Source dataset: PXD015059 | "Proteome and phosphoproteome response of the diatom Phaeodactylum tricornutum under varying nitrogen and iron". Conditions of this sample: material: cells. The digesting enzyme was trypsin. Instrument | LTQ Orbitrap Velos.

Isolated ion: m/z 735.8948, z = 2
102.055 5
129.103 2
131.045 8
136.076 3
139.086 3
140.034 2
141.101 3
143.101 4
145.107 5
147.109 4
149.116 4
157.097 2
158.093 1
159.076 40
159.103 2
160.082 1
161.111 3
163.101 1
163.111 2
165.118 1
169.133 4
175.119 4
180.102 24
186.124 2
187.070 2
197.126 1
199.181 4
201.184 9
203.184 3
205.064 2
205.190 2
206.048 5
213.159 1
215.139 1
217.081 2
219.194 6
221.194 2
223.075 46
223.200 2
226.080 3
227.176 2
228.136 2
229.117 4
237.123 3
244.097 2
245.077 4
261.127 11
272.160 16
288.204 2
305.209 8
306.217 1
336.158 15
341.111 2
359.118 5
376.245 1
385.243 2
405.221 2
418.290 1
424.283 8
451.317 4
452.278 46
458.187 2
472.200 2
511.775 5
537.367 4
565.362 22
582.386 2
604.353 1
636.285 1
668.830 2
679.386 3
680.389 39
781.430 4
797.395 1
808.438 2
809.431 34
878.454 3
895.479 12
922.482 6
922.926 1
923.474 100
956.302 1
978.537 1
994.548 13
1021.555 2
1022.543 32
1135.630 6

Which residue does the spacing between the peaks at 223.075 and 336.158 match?
That is a gap of 113.083, so it matches leucine or isoleucine (L/I) (residue mass 113.084).

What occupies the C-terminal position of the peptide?
Glycine (G)

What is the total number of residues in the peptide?
The peptide has 10 residues.

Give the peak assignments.
- imm. E, 102.06
- y2-64, 159.08
- internal IL-28, 199.18
- y2-18, 205.06
- internal VI, 213.16
- internal DE-28, 217.08
- y2, 223.08
- internal IL, 227.18
- internal ID, 229.12
- internal DE, 245.08
- internal LM(+15.99), 261.13
- y3-64, 272.16
- intact tag, 305.21
- y3, 336.16
- internal DEN, 359.12
- y4-64, 385.24
- a1, 424.28
- b1, 452.28
- internal DENV, 458.19
- internal IDEN, 472.20
- a2, 537.37
- b2, 565.36
- b3, 680.39
- b4, 809.43
- a5, 895.48
- b5, 923.47
- a6, 994.55
- b6, 1022.54
- b7, 1135.63

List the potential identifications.
(+304.21)-FIDENVILM(+15.99)G, probability 0.99

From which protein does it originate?
Cytochrome b-c1 complex subunit Rieske, mitochondrial (PTTT1_LOCUS38781, A0A8J9TBG7), residues 170 to 179.

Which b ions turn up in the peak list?
b1, b2, b3, b4, b5, b6 and b7.

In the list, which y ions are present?
y2 and y3.